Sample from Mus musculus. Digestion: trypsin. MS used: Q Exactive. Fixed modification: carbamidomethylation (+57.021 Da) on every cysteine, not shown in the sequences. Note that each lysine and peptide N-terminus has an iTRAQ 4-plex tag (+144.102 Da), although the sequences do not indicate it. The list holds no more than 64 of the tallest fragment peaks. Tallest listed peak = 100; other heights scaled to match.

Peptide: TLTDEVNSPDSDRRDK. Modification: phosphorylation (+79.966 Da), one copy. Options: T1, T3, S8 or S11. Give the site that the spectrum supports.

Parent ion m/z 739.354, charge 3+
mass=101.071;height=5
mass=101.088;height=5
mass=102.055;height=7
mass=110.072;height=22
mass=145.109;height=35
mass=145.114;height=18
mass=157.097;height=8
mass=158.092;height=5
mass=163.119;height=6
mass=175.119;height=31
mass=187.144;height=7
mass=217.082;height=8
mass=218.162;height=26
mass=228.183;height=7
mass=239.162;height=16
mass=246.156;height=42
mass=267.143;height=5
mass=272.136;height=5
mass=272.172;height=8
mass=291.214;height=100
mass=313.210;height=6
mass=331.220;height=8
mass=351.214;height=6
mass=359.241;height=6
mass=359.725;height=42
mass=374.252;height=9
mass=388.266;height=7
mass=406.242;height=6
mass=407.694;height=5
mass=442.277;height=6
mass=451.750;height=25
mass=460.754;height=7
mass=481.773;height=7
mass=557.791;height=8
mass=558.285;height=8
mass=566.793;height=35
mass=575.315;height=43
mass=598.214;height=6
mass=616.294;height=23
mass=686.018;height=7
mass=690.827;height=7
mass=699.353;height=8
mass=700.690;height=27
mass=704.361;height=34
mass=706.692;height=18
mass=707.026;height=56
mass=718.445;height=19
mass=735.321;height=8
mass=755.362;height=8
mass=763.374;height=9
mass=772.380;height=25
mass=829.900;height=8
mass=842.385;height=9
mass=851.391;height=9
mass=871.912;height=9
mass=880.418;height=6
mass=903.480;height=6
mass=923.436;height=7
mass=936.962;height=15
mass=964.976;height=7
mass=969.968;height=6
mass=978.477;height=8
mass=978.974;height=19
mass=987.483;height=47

The site that agrees with y6²⁺ at 460.754 and y8²⁺ at 566.793 is S8 and not S11. Putting the modification on S8 matches b4 at 575.315 and b5 at 704.361; putting it on T3 does not. What is seen for b1 at 246.156, b4 at 575.315 and b5 at 704.361 fits S8 and does not fit T1. S8 carries the modification: TLTDEVNS[+79.9663]PDSDRRDK.

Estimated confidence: 95%
Peak labels: 291.214 y1; 406.242 y2; 718.445 y4; 359.725 y4²⁺; 460.754 y6²⁺; 566.793 y8²⁺; 246.156 b1; 359.241 b2; 575.315 b4; 704.361 b5; 351.214 y4-NH3²⁺; 903.480 y6-NH3; 451.750 y6-H2O²⁺; 557.791 y8-H2O²⁺; 558.285 y8-NH3²⁺; 772.380 y12-H3PO4²⁺; 829.900 y13-H3PO4²⁺; 880.418 y14-H3PO4²⁺; 936.962 y15-H3PO4²⁺; 442.277 b3-H2O; 218.162 a1; 706.692 p-H3PO4³⁺; 217.082 internal-TD; 272.136 internal-DR; 313.210 internal-RR; 102.055 imm E; 145.109 cleaved tag